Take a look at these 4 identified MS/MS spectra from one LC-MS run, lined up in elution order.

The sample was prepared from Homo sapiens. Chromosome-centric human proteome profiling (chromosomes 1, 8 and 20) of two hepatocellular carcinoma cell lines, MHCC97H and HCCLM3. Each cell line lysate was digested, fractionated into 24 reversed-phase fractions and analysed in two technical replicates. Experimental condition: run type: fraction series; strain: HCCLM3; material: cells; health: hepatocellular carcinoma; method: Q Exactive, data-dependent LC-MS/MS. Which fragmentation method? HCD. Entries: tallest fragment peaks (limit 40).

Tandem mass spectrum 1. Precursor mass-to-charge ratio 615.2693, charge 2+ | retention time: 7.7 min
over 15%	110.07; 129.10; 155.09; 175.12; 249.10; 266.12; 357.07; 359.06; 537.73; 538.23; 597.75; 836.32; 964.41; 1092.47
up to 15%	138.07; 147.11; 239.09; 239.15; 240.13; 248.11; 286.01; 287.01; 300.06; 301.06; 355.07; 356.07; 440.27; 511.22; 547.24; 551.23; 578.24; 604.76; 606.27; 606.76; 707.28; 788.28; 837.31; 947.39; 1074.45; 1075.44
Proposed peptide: HQKEEC[Carbamidomethyl]QDR
Posterior probability: 99%
Species: Homo sapiens; Measured neutral mass: 1228.524 Da
Peak identities: 110.07: imm(H) | 175.12: y1 | 248.11: b2-18 | 249.10: b2-17 | 266.12: b2 | 537.73: y8-18^2 | 538.23: y8-17^2 | 578.24: y4 | 606.27: parent-18^2 | 606.76: parent-17^2 | 707.28: y5 | 836.32: y6 | 947.39: y7-17 | 964.41: y7 | 1074.45: y8-18 | 1075.44: y8-17 | 1092.47: y8

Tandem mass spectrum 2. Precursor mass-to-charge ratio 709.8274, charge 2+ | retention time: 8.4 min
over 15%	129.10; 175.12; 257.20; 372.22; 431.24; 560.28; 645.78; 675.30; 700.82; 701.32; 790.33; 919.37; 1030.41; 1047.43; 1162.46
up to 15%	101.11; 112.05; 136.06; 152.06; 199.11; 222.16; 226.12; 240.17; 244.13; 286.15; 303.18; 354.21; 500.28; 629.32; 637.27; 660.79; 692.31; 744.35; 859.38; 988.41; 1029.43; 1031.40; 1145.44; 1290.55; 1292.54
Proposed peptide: KKDQEDDEQQR
Posterior probability: 99%
Species: Homo sapiens; Measured neutral mass: 1417.640 Da
Peak identities: 101.11: a1 | 175.12: y1 | 240.17: b2-17 | 244.13: internal KD | 257.20: b2 | 286.15: y2-17 | 303.18: y2 | 354.21: b3-18 | 372.22: b3 | 431.24: y3 | 500.28: b4 | 560.28: y4 | 629.32: b5 | 637.27: y10-17^2 | 645.78: y10^2 | 675.30: y5 | 700.82: parent-18^2 | 701.32: parent-17^2 | 744.35: b6 | 790.33: y6 | 859.38: b7 | 919.37: y7 | 1029.43: y8-18 | 1030.41: y8-17 | 1047.43: y8 | 1162.46: y9 | 1290.55: y10

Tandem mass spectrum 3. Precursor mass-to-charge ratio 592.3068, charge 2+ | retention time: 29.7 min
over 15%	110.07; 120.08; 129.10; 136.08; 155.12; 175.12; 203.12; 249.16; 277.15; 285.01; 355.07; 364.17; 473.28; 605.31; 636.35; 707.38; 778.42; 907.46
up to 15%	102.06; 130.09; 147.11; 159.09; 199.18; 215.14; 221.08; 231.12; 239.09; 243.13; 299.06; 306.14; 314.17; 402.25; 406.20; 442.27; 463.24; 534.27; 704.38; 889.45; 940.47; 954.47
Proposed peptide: YLEAAYAAGVR
Posterior probability: 99%
Species: Homo sapiens; Measured neutral mass: 1182.599 Da
Peak identities: 102.06: imm(E) | 136.08: imm(Y) | 175.12: y1 | 215.14: internal LE-28 | 243.13: internal LE | 249.16: a2 | 277.15: b2 | 306.14: internal AAY | 314.17: internal LEA | 402.25: y4 | 406.20: b3 | 473.28: y5 | 636.35: y6 | 707.38: y7 | 778.42: y8 | 889.45: y9-18 | 907.46: y9

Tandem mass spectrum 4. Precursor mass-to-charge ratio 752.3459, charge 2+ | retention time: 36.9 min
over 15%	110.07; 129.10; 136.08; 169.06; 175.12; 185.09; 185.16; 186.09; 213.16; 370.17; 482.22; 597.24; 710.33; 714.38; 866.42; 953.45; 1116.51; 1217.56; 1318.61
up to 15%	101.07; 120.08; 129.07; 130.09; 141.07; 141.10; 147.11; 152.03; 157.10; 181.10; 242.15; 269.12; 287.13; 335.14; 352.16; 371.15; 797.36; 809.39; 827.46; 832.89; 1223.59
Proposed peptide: GQTTYSGVIDC[Carbamidomethyl]FR
Posterior probability: 99%
Measured neutral mass: 1502.677 Da
Peak identities: 101.07: imm(Q) | 120.08: imm(F) | 129.10: internal GV-28 | 136.08: imm(Y) | 157.10: internal GV | 169.06: b2-17 | 175.12: y1 | 185.16: internal VI-28 | 186.09: b2 | 213.16: internal VI | 269.12: b3-18 | 287.13: b3 | 370.17: b4-18 | 371.15: b4-17 | 482.22: y3 | 597.24: y4 | 710.33: y5 | 809.39: y6 | 866.42: y7 | 953.45: y8 | 1116.51: y9 | 1217.56: y10 | 1318.61: y11